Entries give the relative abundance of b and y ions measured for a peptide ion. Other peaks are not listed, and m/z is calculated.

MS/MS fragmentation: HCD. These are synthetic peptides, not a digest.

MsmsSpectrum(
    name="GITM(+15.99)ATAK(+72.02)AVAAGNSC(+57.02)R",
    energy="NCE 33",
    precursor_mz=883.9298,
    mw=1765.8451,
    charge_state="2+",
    mz=np.array([171.113,175.119,272.160,419.196,490.233,591.281,593.246,662.318,862.434,933.471,1432.710]),
    intensity=np.array([47,73,100,46,54,63,44,43,29,23,18]),
    annotation=["b2","y1","b3","b4","b5","b6","y5","b7","b8","b9","b15"]
)

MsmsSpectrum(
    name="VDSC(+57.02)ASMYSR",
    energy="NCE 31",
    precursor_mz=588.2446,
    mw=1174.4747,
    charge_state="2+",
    mz=np.array([175.119,215.103,262.151,302.135,322.147,357.666,437.681,481.197,556.255,643.287,714.324,874.355,961.387,1076.414]),
    intensity=np.array([100,67,34,19,8,4,21,2,51,97,97,48,71,67]),
    annotation=["y1","b2","y2","b3","y5++","y6++","y7++","y8++","y4","y5","y6","y7","y8","y9"]
)

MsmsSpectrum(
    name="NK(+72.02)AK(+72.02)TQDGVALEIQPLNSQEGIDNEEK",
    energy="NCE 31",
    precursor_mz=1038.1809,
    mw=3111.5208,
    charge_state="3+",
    mz=np.array([147.113,260.124,276.155,315.166,386.203,405.198,465.730,494.241,519.241,531.241,543.775,579.293,586.320,631.778,634.268,635.836,687.367,700.357,736.847,747.352,756.899,800.876,804.373,815.426,820.928,857.418,869.455,930.453,933.416,987.474,1026.534,1061.475,1086.543,1092.045,1148.507,1157.580,1183.595,1262.550,1264.112,1270.664,1354.672,1375.634,1399.688,1399.706,1472.686,1499.746,1512.790,1600.745,1640.849,1713.829,1842.872,1955.956]),
    intensity=np.array([12,1,9,37,18,3,5,13,18,1,52,58,23,4,32,17,10,11,74,5,1,1,23,11,1,4,1,6,27,14,1,13,40,1,20,40,2,16,1,9,1,6,14,14,100,2,11,11,5,5,1,1]),
    annotation=["y1","y4++","y2","b2","b3","y3","b7++","b8++","y4","y9++","b9++","b10++","b4","y11++","y5","b11++","b5","b12++","y13++","y6","b13++","y14++","y7","b6","b14++","y15++","b15++","b7","y8","b8","b18++","y9","b9","y20++","y10","b10","b21++","y11","y23++","b11","b24++","y12","y25++","b12","y13","y26++","b13","y14","b14","y15","y16","y17"]
)

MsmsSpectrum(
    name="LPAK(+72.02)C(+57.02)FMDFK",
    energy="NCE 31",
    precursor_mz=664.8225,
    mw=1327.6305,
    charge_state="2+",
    mz=np.array([147.113,211.144,282.181,294.181,321.668,344.162,409.208,482.297,540.249,559.754,642.328,687.317,847.348,920.437,1035.464]),
    intensity=np.array([67,25,9,100,1,2,17,11,16,1,8,9,1,1,1]),
    annotation=["y1","b2","b3","y2","b5++","y5++","y3","b4","y4","y8++","b5","y5","y6","b7","b8"]
)

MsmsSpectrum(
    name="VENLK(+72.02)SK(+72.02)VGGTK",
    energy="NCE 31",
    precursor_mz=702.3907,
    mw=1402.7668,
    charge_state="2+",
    mz=np.array([147.113,229.118,248.160,343.161,362.203,456.245,461.272,531.314,588.335,629.338,652.856,656.361,661.388,743.393,943.509,948.536,1061.620,1175.663,1257.668]),
    intensity=np.array([71,7,2,47,2,1,84,64,1,4,1,1,100,10,1,1,77,1,6]),
    annotation=["y1","b2","y2","b3","y4","b4","y5","y9++","y10++","b11++","y11++","b5","y6","b6","b7","y8","y9","y10","b11"]
)

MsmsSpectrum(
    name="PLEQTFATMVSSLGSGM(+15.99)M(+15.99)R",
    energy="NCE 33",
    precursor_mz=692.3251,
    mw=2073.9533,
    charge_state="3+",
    mz=np.array([175.119,211.144,340.187,468.245,526.211,569.293,613.243,670.265,716.361,783.349,787.398,888.446,957.413,1019.487,1118.555]),
    intensity=np.array([13,10,9,23,15,10,19,100,13,13,18,40,27,20,5]),
    annotation=["y1","b2","b3","b4","y4","b5","y5","y6","b6","y7","b7","b8","y9","b9","b10"]
)

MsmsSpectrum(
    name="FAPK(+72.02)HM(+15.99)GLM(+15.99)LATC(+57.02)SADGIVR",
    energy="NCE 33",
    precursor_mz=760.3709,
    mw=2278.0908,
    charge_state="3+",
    mz=np.array([175.119,219.113,274.187,280.164,444.293,559.262,559.320,615.804,630.357,717.389,857.397,970.482,1117.517]),
    intensity=np.array([84,44,19,9,100,21,24,12,36,77,8,17,9]),
    annotation=["y1","b2","y2","y5++","y4","b9++","y5","b10++","y6","y7","b7","b8","b9"]
)

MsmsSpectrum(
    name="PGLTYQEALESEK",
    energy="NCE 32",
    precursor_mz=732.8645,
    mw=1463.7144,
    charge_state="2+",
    mz=np.array([147.113,155.081,268.166,276.155,363.187,369.213,492.230,532.277,599.285,605.314,660.335,684.338,789.378,805.394,860.415,933.452,973.499,1096.516,1102.542,1189.573,1197.563,1310.647,1367.669]),
    intensity=np.array([28,100,25,8,18,25,14,2,4,15,9,1,4,24,9,22,3,18,1,3,18,4,8]),
    annotation=["y1","b2","b3","y2","y3","b4","y4","b5","y10++","y5","b6","y12++","b7","y7","b8","y8","b9","y9","b10","b11","y10","y11","y12"]
)

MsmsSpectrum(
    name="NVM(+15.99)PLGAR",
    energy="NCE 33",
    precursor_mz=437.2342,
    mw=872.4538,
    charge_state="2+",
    mz=np.array([175.119,214.119,246.156,257.161,303.178,330.679,361.154,380.213,513.314,660.350,759.418]),
    intensity=np.array([40,36,3,2,10,4,16,3,100,65,3]),
    annotation=["y1","b2","y2","y5++","y3","y6++","b3","y7++","y5","y6","y7"]
)

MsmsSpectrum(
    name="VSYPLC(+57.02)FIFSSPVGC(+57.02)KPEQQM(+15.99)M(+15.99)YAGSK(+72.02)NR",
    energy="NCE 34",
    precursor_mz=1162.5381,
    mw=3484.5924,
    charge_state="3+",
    mz=np.array([175.119,187.108,447.224,576.310,633.331,704.369,867.407,867.432]),
    intensity=np.array([100,23,22,27,88,48,18,54]),
    annotation=["y1","b2","b4","y4","y5","y6","b7","y7"]
)

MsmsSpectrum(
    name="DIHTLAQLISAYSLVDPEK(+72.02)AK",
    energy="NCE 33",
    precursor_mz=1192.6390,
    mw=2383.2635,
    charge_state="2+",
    mz=np.array([147.113,218.150,366.177,418.266,467.225,547.309,580.309,644.361,651.346,759.388,779.405,858.457,892.489,971.541,1005.573,1058.573,1092.605,1163.642,1221.636,1292.673,1326.705,1379.705,1492.789,1605.873,1625.890,1733.932,1740.917,1804.969,1918.053]),
    intensity=np.array([3,4,32,16,32,3,16,100,21,19,25,7,24,4,12,7,3,2,7,7,3,17,7,5,3,3,3,5,1]),
    annotation=["y1","y2","b3","y3","b4","y4","b5","y5","b6","y6","b7","y7","b8","y8","b9","y9","b10","b11","y10","y11","b12","y12","y13","y14","b15","y15","b16","y16","y17"]
)

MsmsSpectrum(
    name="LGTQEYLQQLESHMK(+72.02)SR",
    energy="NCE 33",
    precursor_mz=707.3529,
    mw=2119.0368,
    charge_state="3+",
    mz=np.array([171.113,175.119,262.151,272.160,297.157,365.687,409.203,462.267,473.724,529.262,530.266,593.308,594.296,658.325,692.325,714.867,730.366,796.398,817.398,860.920,924.949,946.441,1003.984,1059.525,1061.526,1187.584,1315.642,1428.726]),
    intensity=np.array([38,43,20,15,4,13,18,32,10,10,11,50,22,43,11,62,51,67,88,59,14,100,26,67,11,63,41,16]),
    annotation=["b2","y1","y2","b3","y4++","y5++","y6++","y3","y7++","b5","y8++","y4","y9++","y10++","b6","y11++","y5","y12++","y6","y13++","y14++","y7","y16++","y8","b9","y9","y10","y11"]
)

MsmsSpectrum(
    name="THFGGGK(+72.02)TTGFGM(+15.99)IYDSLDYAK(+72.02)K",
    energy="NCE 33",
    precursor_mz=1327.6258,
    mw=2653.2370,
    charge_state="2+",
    mz=np.array([147.113,239.114,347.229,386.182,418.266,443.204,500.225,557.247,581.329,684.306,696.356,757.363,858.410,879.893,896.472,959.458,1011.499,1016.480,1163.548,1174.563,1220.569,1287.647,1367.605,1695.793]),
    intensity=np.array([17,95,100,46,41,9,7,12,67,11,34,50,18,7,41,15,19,7,27,32,15,9,19,11]),
    annotation=["y1","b2","y2","b3","y3","b4","b5","b6","y4","b13++","y5","b7","b8","b16++","y7","b9","y8","b10","b11","y9","b12","y10","b13","y14"]
)